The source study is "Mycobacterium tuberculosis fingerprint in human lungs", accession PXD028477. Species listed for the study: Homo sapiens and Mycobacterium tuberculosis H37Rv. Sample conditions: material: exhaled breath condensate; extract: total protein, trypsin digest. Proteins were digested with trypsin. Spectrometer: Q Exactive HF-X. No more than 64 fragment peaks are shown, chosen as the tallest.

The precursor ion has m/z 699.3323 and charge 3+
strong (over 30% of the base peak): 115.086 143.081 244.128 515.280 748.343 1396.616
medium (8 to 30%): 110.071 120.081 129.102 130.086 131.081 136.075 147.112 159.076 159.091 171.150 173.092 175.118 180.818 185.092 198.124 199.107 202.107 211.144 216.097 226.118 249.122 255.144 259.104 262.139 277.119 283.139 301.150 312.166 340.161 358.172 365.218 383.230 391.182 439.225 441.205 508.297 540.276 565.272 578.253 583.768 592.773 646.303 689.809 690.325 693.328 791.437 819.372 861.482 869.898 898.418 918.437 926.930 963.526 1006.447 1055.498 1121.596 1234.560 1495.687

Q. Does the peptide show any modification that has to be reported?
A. No, there is none to report.

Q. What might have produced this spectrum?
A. AATGGGSVVPDEHVEALDEDK [0.99]

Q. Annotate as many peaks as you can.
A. y1 = 147.112, y2 = 262.139, y3 = 391.182, y6 = 690.325, y7 = 819.372, y8 = 918.437, y9 = 1055.498, y10^2 = 592.773, y12 = 1396.616, y13 = 1495.687, y13^2 = 748.343, y17^2 = 898.418, y18^2 = 926.930, b2 = 143.081, b3 = 244.128, b4 = 301.150, b5 = 358.172, y1-H2O = 129.102, y1-NH3 = 130.086, y10-H2O^2 = 583.768, y12-H2O^2 = 689.809, b3-H2O = 226.118, b4-H2O = 283.139, b5-H2O = 340.161, a2 = 115.086, parent-H2O^3 = 693.328, TG-CO internal = 131.081, TG internal = 159.076, AT internal = 173.092, TGG internal = 216.097, GGGS internal = 259.104, SVVP internal = 383.230, PDEHV internal = 578.253, imm. H = 110.071

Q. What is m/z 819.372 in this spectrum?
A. m/z 819.372 is due to y7, that is, the last 7 residues (EALDEDK), charge 1+.

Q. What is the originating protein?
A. ATP synthase subunit alpha (atpA, P9WPU7, Mycobacterium tuberculosis), residues 512 to 532.

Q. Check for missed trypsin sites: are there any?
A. None.

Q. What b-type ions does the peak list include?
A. b2, b3, b4 and b5.